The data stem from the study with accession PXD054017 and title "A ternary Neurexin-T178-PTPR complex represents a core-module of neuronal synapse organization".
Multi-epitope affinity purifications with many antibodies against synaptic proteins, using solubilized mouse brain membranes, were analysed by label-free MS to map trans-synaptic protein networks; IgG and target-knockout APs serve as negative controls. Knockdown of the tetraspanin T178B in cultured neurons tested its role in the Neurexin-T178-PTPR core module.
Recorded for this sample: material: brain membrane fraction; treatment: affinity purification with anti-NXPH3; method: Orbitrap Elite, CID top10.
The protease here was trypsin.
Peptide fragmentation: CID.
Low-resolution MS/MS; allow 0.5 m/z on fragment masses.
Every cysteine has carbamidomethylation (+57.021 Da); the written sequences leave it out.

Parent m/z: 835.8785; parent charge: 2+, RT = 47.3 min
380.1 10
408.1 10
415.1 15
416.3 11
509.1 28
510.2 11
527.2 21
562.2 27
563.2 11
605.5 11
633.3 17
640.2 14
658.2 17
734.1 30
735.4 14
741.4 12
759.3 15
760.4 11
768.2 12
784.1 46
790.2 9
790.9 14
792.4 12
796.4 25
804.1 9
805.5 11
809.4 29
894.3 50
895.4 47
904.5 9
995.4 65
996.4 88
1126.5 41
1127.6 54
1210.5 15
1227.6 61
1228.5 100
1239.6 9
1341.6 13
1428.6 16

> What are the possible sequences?
EGGSITMTCTAFGNPK (almost certain)

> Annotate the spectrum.
y4 (415.1) | b6-H2O (527.2) | y5 (562.2) | y5 iso1 (563.2) | y6 (633.3) | b7-H2O (658.2) | b8-H2O (759.3) | y8 (894.3) | y9 (995.4) | y10 (1126.5) | y11-NH3 (1210.5) | y11 (1227.6) | a12 (1228.5)

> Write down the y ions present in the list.
y4, y5, y6, y8, y9, y10 and y11.